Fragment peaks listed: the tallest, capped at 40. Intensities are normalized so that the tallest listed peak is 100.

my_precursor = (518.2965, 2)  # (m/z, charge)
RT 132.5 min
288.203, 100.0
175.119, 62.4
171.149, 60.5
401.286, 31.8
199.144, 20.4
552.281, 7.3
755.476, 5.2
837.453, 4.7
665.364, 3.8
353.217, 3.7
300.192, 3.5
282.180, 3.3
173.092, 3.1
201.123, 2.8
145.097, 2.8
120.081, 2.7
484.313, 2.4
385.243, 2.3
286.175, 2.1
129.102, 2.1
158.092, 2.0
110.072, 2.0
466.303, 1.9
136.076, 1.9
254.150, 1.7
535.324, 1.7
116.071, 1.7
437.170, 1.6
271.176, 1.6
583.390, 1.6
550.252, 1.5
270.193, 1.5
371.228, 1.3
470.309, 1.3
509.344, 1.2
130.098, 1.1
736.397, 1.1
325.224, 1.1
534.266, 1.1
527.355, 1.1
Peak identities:
175.119  y1 +R
288.203  y2 +L
401.286  y3 +L
552.281  y4 +C(triox)
665.364  y5 +L
736.397  y6 +A
837.453  y7 +T
199.144  b2 +VV
300.192  b3 +T
371.228  b4 +A
484.313  b5 +L
158.092  y1-NH3
270.193  y2-H2O
271.176  y2-NH3
534.266  y4-H2O
282.180  b3-H2O
353.217  b4-H2O
466.303  b5-H2O
171.149  a2
145.097  internal-TA-CO
173.092  internal-TA
201.123  internal-VT
286.175  internal-TAL
385.243  internal-VTAL
437.170  internal-TALC(triox)
Likeliest peptide: VVTALC(triox)LLR (prob. 90%)
Modifications: trioxidation on C6
Elemental formula: C44H82N12O14S
Error: -0.9 ppm
Explained intensity: 92%
Backbone bonds with an ion: 7 of 8
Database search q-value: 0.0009
Taxon: Mus musculus

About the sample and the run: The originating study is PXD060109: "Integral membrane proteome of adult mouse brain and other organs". organism=Mus musculus. Sample conditions: genotype: wild type; material: kidney; extract: integral membrane fraction (carbonate-extracted); time: adult. The peptides come from proteins digested with trypsin.